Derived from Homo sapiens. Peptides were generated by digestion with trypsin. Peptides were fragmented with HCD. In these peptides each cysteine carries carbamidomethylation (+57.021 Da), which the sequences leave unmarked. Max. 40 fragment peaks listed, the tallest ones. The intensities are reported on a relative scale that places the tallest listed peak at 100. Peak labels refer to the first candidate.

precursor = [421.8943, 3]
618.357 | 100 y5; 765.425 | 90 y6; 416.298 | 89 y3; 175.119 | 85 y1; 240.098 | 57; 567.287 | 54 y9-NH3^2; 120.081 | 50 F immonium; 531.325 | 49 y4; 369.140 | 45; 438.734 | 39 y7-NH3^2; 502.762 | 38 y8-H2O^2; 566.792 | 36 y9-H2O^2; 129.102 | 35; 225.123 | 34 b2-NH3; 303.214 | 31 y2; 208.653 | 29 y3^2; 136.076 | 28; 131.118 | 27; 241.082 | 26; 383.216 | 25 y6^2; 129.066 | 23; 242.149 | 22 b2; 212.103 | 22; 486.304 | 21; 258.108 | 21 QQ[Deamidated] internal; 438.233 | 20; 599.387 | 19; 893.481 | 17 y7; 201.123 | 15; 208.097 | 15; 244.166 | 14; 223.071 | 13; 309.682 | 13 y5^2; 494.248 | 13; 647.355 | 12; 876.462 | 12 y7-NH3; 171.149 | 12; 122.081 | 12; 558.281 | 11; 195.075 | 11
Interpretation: IQQ[Deamidated]QFSDLKR
Match probability: 90%
Other candidates: IQQQ[Deamidated]FSDLKR (5%)
Theoretical neutral mass: 1262.6619 Da; Intensity explained: 65%